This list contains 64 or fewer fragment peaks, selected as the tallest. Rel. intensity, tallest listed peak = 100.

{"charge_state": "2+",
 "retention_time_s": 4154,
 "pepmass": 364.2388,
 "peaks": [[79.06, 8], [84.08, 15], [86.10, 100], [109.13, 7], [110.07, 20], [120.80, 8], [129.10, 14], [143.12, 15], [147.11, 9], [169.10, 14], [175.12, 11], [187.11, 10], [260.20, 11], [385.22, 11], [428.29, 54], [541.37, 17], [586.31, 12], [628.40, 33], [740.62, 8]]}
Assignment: VSLPLAK, 0.95
Modified residues: none; Elemental formula: C34H62N8O9; Calculated monoisotopic mass: 726.4640 Da; Matched intensity: 71%; Backbone bonds with an ion: 4 of 6; Residues whose order the peaks leave open: P4-A6
Fragment ions:
84.08 → immonium K-NH3
86.10 → immonium L/I
129.10 → y1-H2O
147.11 → y1
169.10 → b2-H2O
187.11 → b2
428.29 → y4
541.37 → y5
628.40 → y6

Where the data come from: The analysed material came from Mus musculus. The proteins had been digested by trypsin. MS/MS on Orbitrap Exploris 480, fragmentation by HCD.